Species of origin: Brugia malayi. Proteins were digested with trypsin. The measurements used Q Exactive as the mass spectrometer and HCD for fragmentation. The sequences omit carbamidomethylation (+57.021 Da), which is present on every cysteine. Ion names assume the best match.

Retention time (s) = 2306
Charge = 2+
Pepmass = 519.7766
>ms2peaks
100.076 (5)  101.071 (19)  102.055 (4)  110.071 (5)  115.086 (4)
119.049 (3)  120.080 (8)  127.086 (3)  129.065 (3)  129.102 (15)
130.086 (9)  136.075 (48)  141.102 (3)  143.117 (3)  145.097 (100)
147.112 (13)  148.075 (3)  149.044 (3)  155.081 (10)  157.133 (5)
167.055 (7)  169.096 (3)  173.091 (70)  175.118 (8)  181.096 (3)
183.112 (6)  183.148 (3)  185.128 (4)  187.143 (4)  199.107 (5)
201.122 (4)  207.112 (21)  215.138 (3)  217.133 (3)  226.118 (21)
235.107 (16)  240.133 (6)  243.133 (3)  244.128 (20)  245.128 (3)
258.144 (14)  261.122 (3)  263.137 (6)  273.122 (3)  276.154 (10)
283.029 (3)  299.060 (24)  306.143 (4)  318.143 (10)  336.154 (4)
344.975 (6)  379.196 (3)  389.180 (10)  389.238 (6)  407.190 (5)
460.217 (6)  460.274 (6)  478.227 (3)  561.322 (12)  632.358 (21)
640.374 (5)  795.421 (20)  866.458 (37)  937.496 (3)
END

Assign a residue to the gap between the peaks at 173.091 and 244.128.
The spacing of 71.037 matches alanine (A), whose residue mass is 71.037.

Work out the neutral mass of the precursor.
1037.539 Da, which is the difference m/z − 1.00728 multiplied by 2.

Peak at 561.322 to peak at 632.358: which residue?
The distance between the peaks is 71.036, which fits the residue mass of alanine (A), 71.037.

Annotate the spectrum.
147.112 [y1+], 276.154 [y2+], 389.238 [y3+], 460.274 [y4+], 561.322 [y5+], 632.358 [y6+], 795.421 [y7+], 866.458 [y8+], 937.496 [y9+], 173.091 [b2+], 244.128 [b3+], 407.190 [b4+], 478.227 [b5+], 129.102 [y1-H2O+], 130.086 [y1-NH3+], 258.144 [y2-H2O+], 155.081 [b2-H2O+], 226.118 [b3-H2O+], 389.180 [b4-H2O+], 460.217 [b5-H2O+], 145.097 [a2+], 379.196 [a4+], 157.133 [AI-CO internal], 185.128 [AI internal], 207.112 [AY-CO internal], 215.138 [IE-CO internal], 235.107 [AY internal], 243.133 [IE internal], 306.143 [AAY internal], 318.143 [YAT-H2O internal], 336.154 [YAT internal], 102.055 [immonium E], 136.075 [immonium Y]

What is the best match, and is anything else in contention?
TAAYATAIEK
Certainty: 99%
Alternative assignments: none close